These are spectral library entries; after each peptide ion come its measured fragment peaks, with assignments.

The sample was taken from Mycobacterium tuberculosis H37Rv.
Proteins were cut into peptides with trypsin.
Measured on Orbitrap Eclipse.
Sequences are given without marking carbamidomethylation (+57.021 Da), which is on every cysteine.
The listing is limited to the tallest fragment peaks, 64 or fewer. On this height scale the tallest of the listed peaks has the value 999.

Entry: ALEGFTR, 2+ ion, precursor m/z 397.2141
120.08 368 Imm-F
129.10 212
130.09 293
132.08 65
136.08 69
140.07 123
147.11 324
157.13 999 a2
158.09 130 y1-NH3
159.09 179
170.06 264
171.11 47
173.13 56
175.12 310 y1
177.01 94
184.11 71
185.09 91
185.13 121 b2
191.12 90
203.02 319
212.10 96
215.14 74
219.11 94
219.15 68
220.02 140
221.13 41
227.01 46
241.04 72
246.04 64
246.18 252
247.05 944
259.14 147 y2-NH3
262.12 78
266.15 69
272.16 42
273.16 50
274.11 158
276.17 95 y2
285.06 74
289.14 65
293.16 57
294.15 94
311.17 89
318.18 71
338.18 42
347.19 69
382.21 271
383.20 71
393.25 120
395.20 90
417.18 49
423.24 56 y3
461.23 54
463.23 45 y4-NH3
464.29 246
480.26 557 y4
496.25 173
501.28 88
506.24 47
529.28 120
563.35 61
591.29 165 y5-H2O
608.31 75
609.30 819 y5
Conf.: 99%